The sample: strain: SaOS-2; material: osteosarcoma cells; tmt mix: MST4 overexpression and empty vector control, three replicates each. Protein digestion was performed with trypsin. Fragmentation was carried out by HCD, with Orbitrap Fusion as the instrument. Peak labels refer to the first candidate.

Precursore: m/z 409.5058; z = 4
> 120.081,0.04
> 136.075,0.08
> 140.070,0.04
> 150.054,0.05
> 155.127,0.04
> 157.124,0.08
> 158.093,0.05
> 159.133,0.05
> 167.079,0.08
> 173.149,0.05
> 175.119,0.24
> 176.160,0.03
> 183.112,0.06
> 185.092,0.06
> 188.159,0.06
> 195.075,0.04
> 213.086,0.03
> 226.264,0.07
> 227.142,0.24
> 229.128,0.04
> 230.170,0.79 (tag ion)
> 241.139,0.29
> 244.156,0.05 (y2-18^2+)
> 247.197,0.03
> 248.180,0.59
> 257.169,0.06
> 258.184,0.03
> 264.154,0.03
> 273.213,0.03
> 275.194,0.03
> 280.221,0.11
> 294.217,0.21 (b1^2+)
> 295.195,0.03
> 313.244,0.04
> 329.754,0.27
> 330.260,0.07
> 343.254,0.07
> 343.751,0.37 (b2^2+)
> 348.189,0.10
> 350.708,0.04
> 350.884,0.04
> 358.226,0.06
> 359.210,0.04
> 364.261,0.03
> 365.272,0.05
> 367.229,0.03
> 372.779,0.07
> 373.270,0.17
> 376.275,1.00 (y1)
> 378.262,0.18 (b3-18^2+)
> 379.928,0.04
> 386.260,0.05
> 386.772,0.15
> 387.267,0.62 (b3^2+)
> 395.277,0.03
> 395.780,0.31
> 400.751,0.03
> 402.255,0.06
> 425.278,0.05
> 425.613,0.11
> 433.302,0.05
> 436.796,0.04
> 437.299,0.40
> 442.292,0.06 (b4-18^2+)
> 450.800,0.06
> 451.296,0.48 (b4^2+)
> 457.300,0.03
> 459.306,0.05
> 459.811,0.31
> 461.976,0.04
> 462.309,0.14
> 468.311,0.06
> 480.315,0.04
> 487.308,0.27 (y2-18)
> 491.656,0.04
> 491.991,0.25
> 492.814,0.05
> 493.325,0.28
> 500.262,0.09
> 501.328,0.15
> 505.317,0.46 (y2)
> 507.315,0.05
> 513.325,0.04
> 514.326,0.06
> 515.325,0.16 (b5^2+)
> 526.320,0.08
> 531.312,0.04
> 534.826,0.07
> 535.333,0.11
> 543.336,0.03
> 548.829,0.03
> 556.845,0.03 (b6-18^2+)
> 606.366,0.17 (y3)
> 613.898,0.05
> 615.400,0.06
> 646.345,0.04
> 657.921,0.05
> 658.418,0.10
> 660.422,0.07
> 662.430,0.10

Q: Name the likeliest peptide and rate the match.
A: (tmt)-K(tmt)VSQQTEK(tmt) [99%]